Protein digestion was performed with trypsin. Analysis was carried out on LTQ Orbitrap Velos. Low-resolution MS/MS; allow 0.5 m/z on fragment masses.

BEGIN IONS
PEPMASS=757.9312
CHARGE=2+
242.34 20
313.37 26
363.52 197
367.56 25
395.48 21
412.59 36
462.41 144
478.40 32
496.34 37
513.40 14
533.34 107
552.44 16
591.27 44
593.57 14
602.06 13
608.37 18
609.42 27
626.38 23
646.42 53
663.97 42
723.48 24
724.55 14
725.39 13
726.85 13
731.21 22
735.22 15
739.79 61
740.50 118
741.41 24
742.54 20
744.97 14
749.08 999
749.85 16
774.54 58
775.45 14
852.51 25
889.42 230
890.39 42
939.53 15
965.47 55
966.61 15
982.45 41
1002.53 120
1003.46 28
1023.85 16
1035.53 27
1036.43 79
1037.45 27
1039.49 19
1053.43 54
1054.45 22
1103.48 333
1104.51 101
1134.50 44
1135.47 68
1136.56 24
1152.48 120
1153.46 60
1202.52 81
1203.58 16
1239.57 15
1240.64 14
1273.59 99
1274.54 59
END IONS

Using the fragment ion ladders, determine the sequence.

The neutral mass calculated from the precursor m/z 757.9312 and charge 2+ is 1513.848 Da.

Here is the y series, read from the C-terminus and starting from water plus a proton (19.018):
y? 462.41: +443.39 = an unread stretch
y? 533.34: +70.93 = A
y? 646.42: +113.08 = L/I
y? 774.54: +128.12 = K/Q
y? 889.42: +114.88 = D
y? 1002.53: +113.11 = L/I
y? 1103.48: +100.95 = T
y? 1202.52: +99.04 = V
y? 1273.59: +71.07 = A
From the end of the y ladder to the whole peptide (MH+): 241.27 = tentatively K/Q + L/I, order unknown

Starting from a proton (1.007), the b series reads from the N-terminus:
b? 626.38: +625.37 = an unread stretch
b? 982.45: +356.07 = an unread stretch
b? 1053.43: +70.98 = A
b? 1152.48: +99.05 = V
From the last b ion to the whole peptide (MH+ - H2O): 344.36 = an unread stretch

Reading, N- to C-terminus: [241.27 Da]AVTLD(K/Q)LAV[344.36 Da] (unresolved stretches are given as masses). L is written for L/I.

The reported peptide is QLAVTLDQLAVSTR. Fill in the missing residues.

The gap of 241.27 is QL, calculated 241.143.
The gap of 344.36 is STR, calculated 344.181.
The whole peptide comes to 1513.846 Da, against 1513.848 measured.

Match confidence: 99%
Peak labels: y_4 = 462.41; y_5 = 533.34; y_6 = 646.42; y_7 = 774.54; y_8 = 889.42; y_9 = 1002.53; y_10 = 1103.48; y_11 = 1202.52; y_12 = 1273.59; b_6 = 626.38; b_9 = 982.45; b_10 = 1053.43; b_11 = 1152.48; b_5-NH3 = 496.34; b_6-NH3 = 609.42; b_7-H2O = 723.48; b_8-NH3 = 852.51; b_9-NH3 = 965.47; b_10-H2O = 1035.53; b_10-NH3 = 1036.43; b_11-H2O = 1134.50; b_11-NH3 = 1135.47; prec-H2O^2 = 749.08; b_7-H2O iso1 = 724.55; y_7 iso1 = 775.45; y_8 iso1 = 890.39; b_9-NH3 iso1 = 966.61; y_9 iso1 = 1003.46; b_10-NH3 iso1 = 1037.45; b_10 iso1 = 1054.45; y_10 iso1 = 1104.51; b_11-NH3 iso1 = 1136.56; b_11 iso1 = 1153.46; y_11 iso1 = 1203.58; y_12 iso1 = 1274.54